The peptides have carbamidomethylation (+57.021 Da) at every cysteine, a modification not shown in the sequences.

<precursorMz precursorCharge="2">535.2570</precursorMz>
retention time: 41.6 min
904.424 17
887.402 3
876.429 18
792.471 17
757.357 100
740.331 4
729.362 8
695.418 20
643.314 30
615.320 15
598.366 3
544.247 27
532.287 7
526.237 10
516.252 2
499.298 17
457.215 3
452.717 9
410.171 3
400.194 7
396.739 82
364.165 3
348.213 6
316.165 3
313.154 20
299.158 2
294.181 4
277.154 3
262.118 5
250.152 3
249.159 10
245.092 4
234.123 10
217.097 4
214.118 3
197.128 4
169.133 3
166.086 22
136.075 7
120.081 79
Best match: RQDGSVNFF - 99%
PTMs: none; Formula: C47H68N14O15; Error: +0.6 ppm; Cleavages seen: 6 of 8; Organism: Homo sapiens; Observed mass: 1068.499 Da; Peptide ends: one end was not made by the enzyme
Labelled peaks:
imm(F): 120.081
y1: 166.086
int VN: 214.118
int NF-CO: 234.123
int NF: 262.118
y2: 313.154
b3: 400.194
y3-NH3: 410.171
b8++: 452.717
b4: 457.215
a5: 516.252
b5-H2O: 526.237
b5: 544.247
a6: 615.320
b6: 643.314
a7: 729.362
b7-NH3: 740.331
b7: 757.357
a8: 876.429
b8-NH3: 887.402
b8: 904.424

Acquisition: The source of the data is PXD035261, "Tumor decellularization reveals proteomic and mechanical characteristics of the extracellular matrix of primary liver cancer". The sample analysed here came from Homo sapiens. Protease used: trypsin. Mass spectrometer: Orbitrap Fusion Lumos. Fragmentation method: HCD.